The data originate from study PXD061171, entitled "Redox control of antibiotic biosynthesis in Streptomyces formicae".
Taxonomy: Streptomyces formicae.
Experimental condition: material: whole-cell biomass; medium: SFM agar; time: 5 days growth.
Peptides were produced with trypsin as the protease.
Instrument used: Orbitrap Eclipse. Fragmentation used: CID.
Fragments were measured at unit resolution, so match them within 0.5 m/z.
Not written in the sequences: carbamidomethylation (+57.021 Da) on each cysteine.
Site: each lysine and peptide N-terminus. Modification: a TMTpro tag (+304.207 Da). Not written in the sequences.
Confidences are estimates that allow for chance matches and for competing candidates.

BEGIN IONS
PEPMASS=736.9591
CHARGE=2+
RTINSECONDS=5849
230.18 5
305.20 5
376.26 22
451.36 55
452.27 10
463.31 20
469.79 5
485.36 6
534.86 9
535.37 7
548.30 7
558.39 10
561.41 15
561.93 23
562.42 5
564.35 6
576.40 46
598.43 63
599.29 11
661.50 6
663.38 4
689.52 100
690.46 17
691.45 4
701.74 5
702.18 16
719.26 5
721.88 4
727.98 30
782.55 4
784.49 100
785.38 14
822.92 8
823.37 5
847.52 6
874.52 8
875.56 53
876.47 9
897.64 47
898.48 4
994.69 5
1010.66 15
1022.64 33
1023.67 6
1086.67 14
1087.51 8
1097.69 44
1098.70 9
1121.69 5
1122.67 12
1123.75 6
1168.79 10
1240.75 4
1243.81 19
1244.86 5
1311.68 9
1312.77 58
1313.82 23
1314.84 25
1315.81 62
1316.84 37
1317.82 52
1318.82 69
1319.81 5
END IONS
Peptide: ASLIWFK (secure)
Elemental formula: C60[13C]14H115N11[15N]4O15 | Monoisotopic mass: 1471.9048 Da | Explained intensity: 56% | Bond coverage: 6 of 6 | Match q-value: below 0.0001 | Precursor neutral mass: 1471.904 Da
Interpreted peaks: 784.49 [y3] | 689.52 [b4] | 598.43 [y2] | 451.36 [y1] | 875.56 [b5] | 897.64 [y4] | 576.40 [b3] | 1097.69 [y6] | 1022.64 [b6] | 727.98 [precursor-H2O²⁺] | 376.26 [b1] | 463.31 [b2] | 690.46 [b4+i] | 1010.66 [y5] | 785.38 [y3+i] | 599.29 [y2+i] | 452.27 [y1+i] | 558.39 [b3-H2O] | 1098.70 [y6+i] | 876.47 [b5+i] | 548.30 [a3] | 661.50 [a4] | 1023.67 [b6+i] | 847.52 [a5] | 994.69 [a6] | 898.48 [y4+i]